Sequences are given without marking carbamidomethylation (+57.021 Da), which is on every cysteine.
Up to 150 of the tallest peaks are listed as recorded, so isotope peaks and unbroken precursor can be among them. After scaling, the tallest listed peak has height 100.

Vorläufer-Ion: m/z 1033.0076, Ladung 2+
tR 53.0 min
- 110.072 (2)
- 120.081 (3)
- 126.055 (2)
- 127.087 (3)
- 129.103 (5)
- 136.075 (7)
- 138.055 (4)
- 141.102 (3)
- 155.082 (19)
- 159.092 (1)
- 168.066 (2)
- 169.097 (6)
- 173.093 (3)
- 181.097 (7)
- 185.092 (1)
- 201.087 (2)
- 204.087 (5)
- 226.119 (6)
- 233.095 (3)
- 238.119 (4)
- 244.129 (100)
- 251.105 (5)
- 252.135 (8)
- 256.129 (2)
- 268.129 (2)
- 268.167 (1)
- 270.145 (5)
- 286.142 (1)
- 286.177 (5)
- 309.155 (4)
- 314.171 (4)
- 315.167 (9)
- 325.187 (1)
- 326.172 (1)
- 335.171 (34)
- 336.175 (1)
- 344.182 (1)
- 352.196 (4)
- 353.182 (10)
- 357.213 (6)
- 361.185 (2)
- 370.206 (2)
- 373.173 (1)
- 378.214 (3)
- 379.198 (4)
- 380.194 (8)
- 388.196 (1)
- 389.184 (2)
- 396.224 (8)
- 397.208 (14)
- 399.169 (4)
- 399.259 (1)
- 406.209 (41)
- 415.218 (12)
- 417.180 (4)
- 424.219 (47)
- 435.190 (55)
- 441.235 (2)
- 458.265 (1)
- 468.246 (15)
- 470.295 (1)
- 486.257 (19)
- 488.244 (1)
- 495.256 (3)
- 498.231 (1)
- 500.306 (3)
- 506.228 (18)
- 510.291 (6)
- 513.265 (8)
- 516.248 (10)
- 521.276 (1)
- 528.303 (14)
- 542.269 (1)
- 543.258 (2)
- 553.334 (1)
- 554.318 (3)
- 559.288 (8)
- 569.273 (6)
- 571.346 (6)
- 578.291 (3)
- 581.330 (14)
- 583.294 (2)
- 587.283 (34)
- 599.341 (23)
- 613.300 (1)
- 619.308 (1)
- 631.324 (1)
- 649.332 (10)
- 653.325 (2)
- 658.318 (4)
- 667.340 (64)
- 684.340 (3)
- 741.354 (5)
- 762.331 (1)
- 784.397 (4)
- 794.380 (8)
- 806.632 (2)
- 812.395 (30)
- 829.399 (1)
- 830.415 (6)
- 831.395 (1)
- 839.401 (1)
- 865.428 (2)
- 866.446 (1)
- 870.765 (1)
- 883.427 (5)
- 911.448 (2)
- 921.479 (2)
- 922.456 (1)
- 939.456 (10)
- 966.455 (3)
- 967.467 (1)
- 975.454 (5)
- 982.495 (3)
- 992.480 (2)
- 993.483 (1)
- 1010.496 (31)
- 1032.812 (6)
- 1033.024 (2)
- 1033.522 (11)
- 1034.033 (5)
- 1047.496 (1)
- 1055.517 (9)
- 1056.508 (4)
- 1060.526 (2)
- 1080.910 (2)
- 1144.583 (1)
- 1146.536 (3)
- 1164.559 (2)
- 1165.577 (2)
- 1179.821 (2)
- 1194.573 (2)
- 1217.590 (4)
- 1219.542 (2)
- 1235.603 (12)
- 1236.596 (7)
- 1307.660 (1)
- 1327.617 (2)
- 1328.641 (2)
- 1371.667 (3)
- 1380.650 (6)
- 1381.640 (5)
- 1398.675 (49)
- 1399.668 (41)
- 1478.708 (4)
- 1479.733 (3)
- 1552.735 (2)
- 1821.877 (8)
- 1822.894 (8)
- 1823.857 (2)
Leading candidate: APPSAYPGPTAPGAYPGPTAPGA
Confidence in the match: 99%
Monoisotopic mass: 2063.9953 Da | Matched intensity: 62% | Cleavages seen: 14 of 22 | Protein: Galectin-3 (Lgals3, P16110) | Position in protein: 66-88 | Organism: Mus musculus | Precursor neutral mass: 2064.001 Da
Peak identities:
244.129 → y3
315.167 → y4
513.265 → y6
667.340 → y8
830.415 → y9
1055.517 → y12
169.097 → b2
353.182 → b4
424.219 → b5
587.283 → b6
684.340 → b7
741.354 → b8
939.456 → b10
1010.496 → b11
1164.559 → b13
1235.603 → b14
1398.675 → b15
1552.735 → b17
1821.877 → b20
226.119 → y3-H2O
495.256 → y6-H2O
649.332 → y8-H2O
812.395 → y9-H2O
883.427 → y10-H2O
335.171 → b4-H2O
406.209 → b5-H2O
569.273 → b6-H2O
992.480 → b11-H2O
1217.590 → b14-H2O
1380.650 → b15-H2O
141.102 → a2
325.187 → a4
396.224 → a5
559.288 → a6
982.495 → a11
127.087 → internal PG-CO
155.082 → internal PG
173.093 → internal TA
185.092 → internal PS
238.119 → internal PSA-H2O
252.135 → internal PGP
256.129 → internal PSA
270.145 → internal PTA
389.184 → internal AYPG
516.248 → internal PPSAY
543.258 → internal PGAYPG
613.300 → internal PPSAYP
136.075 → imm. Y
336.175 → b4-H2O isotope
993.483 → b11-H2O isotope
1236.596 → b14 isotope
1399.668 → b15 isotope
1822.894 → b20 isotope

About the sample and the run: Organism(s): Mus musculus. Enzyme: none (no digestion step). The peptides were measured on Q Exactive.